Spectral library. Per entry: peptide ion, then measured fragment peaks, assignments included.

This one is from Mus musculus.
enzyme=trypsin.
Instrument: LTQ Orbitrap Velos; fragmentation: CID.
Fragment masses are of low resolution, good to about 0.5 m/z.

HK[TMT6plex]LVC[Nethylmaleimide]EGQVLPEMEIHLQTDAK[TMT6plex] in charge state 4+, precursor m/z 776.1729
304.9	6	?
376.3	5	y1
447.4	12	y2
532.8	7	?
547.7	6	?
560.4	6	?
561.4	7	?
562.3	5	?
569.8	4	?
578.0	8	?
600.0	4	?
616.4	6	?
625.4	44	b8^2+
626.3	7	?
661.0	8	?
663.3	13	y4
666.0	6	?
674.2	6	?
675.0	78	b9^2+
675.9	10	?
707.6	6	b4
708.4	5	?
709.5	4	?
712.6	7	?
717.6	5	?
731.5	79	b10^2+
732.5	17	?
733.5	24	b16^3+
734.4	4	?
736.3	4	?
737.4	5	?
739.5	5	?
755.0	11	?
758.5	4	?
761.6	9	?
767.3	9	?
768.2	7	?
791.5	13	y5
821.0	100	y12^2+
822.0	17	?
844.6	4	b12^2+
847.5	5	?
876.6	5	?
877.6	51	y13^2+
878.6	11	?
886.0	10	b20^3+
904.5	11	y6
905.5	5	y6 isotope
927.1	25	y14^2+
931.8	5	?
948.5	8	?
974.5	20	b14^2+
975.6	5	?
982.5	6	?
983.4	4	?
991.1	5	y15^2+
1010.8	6	?
1011.6	7	?
1019.7	11	y16^2+
1030.1	6	?
1031.2	11	b15^2+
1041.5	7	y7
1198.2	11	y18^2+
1199.2	6	?
Conf.: 99%

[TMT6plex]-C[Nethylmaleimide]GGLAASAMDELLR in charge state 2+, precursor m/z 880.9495
376.3	14	?
530.3	46	y4
531.2	13	y4 isotope
572.4	21	b3
601.5	31	?
680.5	14	?
685.3	28	b4
728.3	14	a5
736.4	36	?
738.8	17	?
739.9	13	?
756.4	33	b5
793.1	24	?
801.5	22	?
827.4	36	b6
844.7	25	?
845.8	36	?
852.2	16	?
854.4	22	?
855.4	18	?
858.2	20	?
859.3	100	?
860.4	28	?
865.2	16	?
866.3	19	?
868.2	27	?
872.0	22	p-H2O^2+
873.4	15	?
898.9	45	?
904.6	15	?
914.4	15	b7
934.6	22	y8
936.1	13	?
963.8	14	?
967.7	12	?
968.5	16	?
971.6	14	?
985.5	35	b8
1005.4	33	y9
1018.5	14	?
1020.2	35	?
1021.1	27	?
1041.7	24	?
1056.6	21	?
1057.8	14	?
1076.4	33	y10
1077.2	16	?
1079.2	13	?
1116.6	17	b9
1117.5	18	?
1156.8	22	?
1169.7	17	?
1197.3	15	?
1198.0	23	?
1231.5	57	b10
1242.5	18	?
1243.4	26	?
1303.5	27	y13
1360.6	18	b11
1473.6	16	b12
1586.7	15	b13
1603.7	27	?
1605.8	21	?
1606.8	20	?
Conf.: 99%